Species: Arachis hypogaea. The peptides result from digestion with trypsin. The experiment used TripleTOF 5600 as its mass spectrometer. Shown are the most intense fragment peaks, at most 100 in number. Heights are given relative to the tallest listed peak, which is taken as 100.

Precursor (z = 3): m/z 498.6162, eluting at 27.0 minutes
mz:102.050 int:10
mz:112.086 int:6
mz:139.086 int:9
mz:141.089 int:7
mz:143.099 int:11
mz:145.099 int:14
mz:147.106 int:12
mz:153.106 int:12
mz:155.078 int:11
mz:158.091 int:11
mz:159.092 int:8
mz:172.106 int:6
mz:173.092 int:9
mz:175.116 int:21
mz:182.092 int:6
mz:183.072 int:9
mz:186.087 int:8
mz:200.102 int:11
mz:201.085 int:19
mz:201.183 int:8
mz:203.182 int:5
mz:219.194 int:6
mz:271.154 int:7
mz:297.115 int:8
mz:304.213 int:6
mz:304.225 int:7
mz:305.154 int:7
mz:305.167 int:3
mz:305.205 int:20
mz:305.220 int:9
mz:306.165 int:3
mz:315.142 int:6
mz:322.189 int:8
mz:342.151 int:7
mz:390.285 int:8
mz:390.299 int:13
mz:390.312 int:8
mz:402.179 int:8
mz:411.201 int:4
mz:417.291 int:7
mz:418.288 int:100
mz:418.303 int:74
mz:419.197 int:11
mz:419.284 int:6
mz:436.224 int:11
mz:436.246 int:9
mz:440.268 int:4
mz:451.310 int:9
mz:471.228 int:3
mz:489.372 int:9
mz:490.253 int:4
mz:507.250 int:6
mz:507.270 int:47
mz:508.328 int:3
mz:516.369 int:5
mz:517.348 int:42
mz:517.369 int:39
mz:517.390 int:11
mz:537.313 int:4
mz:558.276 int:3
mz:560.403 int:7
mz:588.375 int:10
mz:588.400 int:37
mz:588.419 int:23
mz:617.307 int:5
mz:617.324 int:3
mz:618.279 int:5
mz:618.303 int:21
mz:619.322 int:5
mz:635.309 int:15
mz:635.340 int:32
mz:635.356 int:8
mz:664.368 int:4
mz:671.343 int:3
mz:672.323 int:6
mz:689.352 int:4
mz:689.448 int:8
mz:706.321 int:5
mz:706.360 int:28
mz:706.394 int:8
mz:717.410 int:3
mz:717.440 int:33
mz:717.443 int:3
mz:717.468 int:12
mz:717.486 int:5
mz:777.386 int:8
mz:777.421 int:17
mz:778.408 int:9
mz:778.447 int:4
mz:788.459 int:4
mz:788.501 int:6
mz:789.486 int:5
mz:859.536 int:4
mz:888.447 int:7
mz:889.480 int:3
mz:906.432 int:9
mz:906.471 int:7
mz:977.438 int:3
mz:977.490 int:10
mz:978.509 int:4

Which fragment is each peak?
175.116 is y(1); 322.189 is y(2); 436.224 is y(3); 507.270 is y(4); 706.360 is y(6); 777.386 is y(7); 906.432 is y(8); 977.490 is y(9); 418.303 is b(1); 517.369 is b(2); 588.400 is b(3); 717.443 is b(4); 859.536 is b(6); 158.091 is y(1)-NH3; 305.167 is y(2)-NH3; 419.197 is y(3)-NH3; 618.303 is y(5)-NH3; 888.447 is y(8)-H2O; 390.299 is a(1); 489.372 is a(2); 560.403 is a(3); 689.448 is a(4); 112.086 is Imm-R-NH3

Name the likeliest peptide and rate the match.
(itraq8)-LVAEAAQANFR
Conf.: 0.99
Runners-up: none

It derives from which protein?
Nodulin-related protein 1 (Ahy_B03g062506, A0A444ZUV7), residues 24 to 34.

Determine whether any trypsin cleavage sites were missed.
There are none.

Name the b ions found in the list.
b1, b2, b3, b4 and b6.

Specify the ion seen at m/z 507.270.
For m/z 507.270, the assignment is y(4): the last 4 residues (ANFR), charge 1+.